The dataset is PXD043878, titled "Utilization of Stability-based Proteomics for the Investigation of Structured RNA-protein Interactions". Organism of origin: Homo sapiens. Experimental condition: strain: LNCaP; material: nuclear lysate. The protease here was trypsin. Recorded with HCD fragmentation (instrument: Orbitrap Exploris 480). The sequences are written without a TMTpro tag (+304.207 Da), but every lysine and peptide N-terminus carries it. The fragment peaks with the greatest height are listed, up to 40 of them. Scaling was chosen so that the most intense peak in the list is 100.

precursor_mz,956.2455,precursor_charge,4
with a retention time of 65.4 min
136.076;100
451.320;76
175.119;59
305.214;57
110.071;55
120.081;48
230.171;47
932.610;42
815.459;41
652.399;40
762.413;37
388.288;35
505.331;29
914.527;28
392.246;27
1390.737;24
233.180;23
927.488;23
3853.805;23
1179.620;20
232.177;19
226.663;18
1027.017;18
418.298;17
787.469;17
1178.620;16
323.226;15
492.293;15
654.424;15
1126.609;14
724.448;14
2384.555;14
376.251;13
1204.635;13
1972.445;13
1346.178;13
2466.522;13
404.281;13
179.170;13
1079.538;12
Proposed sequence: SIFYVPDM[Oxidation]KPSM[Oxidation]FDVSRELGSSVALYSR, probability 0.90
Modified residues: oxidation on M8 and oxidation on M12 | Chemical formula: C159[13C]14H271N37[15N]4O51S2 | Theoretical neutral mass: 3820.9665 Da | Precursor mass error: -3.6 ppm | Share of listed intensity explained: 44% | Protein: Heat shock protein 75 kDa, mitochondrial (TRAP1, Q12931) | Protein positions: 341-368 | Protein's organism: Homo sapiens
Peak labels: {"y1": 175.119, "y14++": 762.413, "b1": 392.246, "b2": 505.331, "b3": 652.399, "b4": 815.459, "b5": 914.527, "b7": 1126.609, "a4": 787.469, "immonium F": 120.081, "immonium Y": 136.076, "tag ion": 305.214}